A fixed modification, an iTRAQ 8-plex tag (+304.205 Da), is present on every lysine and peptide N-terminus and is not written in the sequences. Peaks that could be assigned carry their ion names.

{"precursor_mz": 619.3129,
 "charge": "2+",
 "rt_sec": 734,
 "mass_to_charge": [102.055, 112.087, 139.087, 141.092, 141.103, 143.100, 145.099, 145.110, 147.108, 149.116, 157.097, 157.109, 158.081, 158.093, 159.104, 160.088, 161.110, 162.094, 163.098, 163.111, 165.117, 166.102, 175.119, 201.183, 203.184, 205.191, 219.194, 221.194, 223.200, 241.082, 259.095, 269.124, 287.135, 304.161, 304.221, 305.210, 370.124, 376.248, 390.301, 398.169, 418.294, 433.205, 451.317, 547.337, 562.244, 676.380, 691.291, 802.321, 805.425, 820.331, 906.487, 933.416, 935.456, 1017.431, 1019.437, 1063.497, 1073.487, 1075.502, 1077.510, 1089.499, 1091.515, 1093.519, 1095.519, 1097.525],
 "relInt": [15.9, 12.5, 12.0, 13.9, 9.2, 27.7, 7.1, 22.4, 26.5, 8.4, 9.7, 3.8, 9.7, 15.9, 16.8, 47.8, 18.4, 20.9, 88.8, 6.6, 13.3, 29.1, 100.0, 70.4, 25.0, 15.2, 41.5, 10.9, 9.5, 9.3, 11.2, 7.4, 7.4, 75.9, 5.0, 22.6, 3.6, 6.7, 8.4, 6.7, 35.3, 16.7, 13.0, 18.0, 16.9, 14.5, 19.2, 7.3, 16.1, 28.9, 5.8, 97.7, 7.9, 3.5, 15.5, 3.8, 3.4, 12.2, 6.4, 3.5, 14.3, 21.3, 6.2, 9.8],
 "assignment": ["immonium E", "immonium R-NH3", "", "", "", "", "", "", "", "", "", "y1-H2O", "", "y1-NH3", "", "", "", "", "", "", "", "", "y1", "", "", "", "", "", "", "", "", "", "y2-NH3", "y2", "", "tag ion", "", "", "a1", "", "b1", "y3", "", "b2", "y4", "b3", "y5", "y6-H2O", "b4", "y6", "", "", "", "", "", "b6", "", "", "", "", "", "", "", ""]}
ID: LEEEEER
Confidence in the match: high
Molecular formula: C44[13C]7H84N13[15N]O21
Precursor error: -2.3 ppm
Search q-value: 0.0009
Order not fixed by the main ion series: none

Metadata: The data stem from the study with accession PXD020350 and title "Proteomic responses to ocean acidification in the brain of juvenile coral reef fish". The sample was taken from Acanthochromis polyacanthus. Experimental condition: material: whole brain; time: juvenile, 5 weeks old; extract: protein, tryptic peptides, SCX fractionated; mixed channels: control and elevated CO2 (short-term, long-term, inter-generational) for sensitive and tolerant parental phenotypes. The peptides come from proteins digested with trypsin. Analysis was carried out on Q Exactive HF.